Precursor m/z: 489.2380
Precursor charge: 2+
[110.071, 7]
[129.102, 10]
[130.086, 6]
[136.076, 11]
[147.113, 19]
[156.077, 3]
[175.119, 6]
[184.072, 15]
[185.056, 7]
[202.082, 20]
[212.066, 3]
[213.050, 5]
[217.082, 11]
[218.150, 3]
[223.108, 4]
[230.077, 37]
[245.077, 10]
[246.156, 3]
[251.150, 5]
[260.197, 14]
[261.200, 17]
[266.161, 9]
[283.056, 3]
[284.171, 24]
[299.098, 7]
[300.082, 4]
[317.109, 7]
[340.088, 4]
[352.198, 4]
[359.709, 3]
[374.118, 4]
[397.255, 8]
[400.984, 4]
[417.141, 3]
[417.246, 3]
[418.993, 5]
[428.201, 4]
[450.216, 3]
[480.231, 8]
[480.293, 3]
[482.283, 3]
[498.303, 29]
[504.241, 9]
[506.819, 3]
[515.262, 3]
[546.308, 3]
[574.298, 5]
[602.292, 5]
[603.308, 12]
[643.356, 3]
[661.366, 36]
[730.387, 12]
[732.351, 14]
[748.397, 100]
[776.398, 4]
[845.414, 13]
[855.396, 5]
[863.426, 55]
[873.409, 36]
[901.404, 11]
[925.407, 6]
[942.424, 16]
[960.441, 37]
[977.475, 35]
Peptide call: NDSYTLHK
ID confidence: 99%
Alternatives: none close
PTMs: none
Theoretical neutral mass: 976.4614 Da
Precursor mass error: +0.0 ppm
Cleavages seen: 7 of 7
Neutral mass: 976.461 Da
What each peak is: {"147.11": "y1", "284.17": "y2", "397.26": "y3", "498.30": "y4", "661.37": "y5", "748.40": "y6", "863.43": "y7", "230.08": "b2", "317.11": "b3", "129.10": "y1-H2O", "130.09": "y1-NH3", "266.16": "y2-H2O", "480.29": "y4-H2O", "643.36": "y5-H2O", "730.39": "y6-H2O", "845.41": "y7-H2O", "212.07": "b2-H2O", "213.05": "b2-NH3", "299.10": "b3-H2O", "300.08": "b3-NH3", "202.08": "a2", "480.23": "prec-H2O++", "251.15": "internal LH", "352.20": "internal TLH", "515.26": "internal YTLH", "110.07": "imm. H", "136.08": "imm. Y"}

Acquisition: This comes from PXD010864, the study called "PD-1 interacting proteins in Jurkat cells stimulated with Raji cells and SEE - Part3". The sample was taken from Homo sapiens. Sample details: strain: Jurkat T cells with Raji B cells; material: cell lysate; extract: Strep-Tactin affinity purification of PD-1 complexes. Digestion: trypsin. Note that the instrument was Orbitrap Fusion Lumos. Processing: isotope clusters collapsed and converted to charge 1; other peaks left as measured.